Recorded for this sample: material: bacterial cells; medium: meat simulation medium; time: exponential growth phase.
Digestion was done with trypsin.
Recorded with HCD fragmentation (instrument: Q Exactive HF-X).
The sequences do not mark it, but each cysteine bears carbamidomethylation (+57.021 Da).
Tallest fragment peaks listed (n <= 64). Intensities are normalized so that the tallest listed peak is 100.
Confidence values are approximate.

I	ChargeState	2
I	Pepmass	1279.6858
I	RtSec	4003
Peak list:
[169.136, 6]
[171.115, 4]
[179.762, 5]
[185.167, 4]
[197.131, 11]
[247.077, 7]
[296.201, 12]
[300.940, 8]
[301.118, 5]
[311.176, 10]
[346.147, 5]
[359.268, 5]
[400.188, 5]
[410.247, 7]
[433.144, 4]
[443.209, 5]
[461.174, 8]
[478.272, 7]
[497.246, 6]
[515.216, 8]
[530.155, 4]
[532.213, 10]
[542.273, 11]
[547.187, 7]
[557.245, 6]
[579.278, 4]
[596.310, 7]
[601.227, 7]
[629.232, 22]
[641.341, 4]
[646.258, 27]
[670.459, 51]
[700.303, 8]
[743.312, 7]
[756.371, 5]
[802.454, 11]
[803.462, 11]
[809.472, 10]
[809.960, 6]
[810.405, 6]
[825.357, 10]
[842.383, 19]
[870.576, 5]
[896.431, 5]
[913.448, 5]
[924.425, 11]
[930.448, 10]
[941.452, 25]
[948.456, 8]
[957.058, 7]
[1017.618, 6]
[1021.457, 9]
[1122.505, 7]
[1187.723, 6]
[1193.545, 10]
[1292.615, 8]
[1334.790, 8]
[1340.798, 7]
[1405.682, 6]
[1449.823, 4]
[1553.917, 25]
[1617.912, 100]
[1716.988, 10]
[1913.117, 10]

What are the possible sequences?
MDVDANPVVPADFGIM[Oxidation]SIPTLLVK
Probability: 99%

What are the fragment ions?
y_3 at 359.268, y_6 at 670.459, y_8 at 870.576, y_9 at 1017.618, y_11 at 1187.723, y_12 at 1334.790, y_13 at 1449.823, y_15 at 1617.912, y_16 at 1716.988, y_18 at 1913.117, y_18++ at 957.058, b_2 at 247.077, b_3 at 346.147, b_4 at 461.174, b_5 at 532.213, b_6 at 646.258, b_7 at 743.312, b_8 at 842.383, b_9 at 941.452, y_15-CH4SO at 1553.917, b_6-NH3 at 629.232, b_8-NH3 at 825.357, b_9-NH3 at 924.425, PV-CO internal at 169.136, GI internal at 171.115, PV internal at 197.131, PVV internal at 296.201, DAN internal at 301.118, NPV internal at 311.176, VDAN internal at 400.188, NPVV internal at 410.247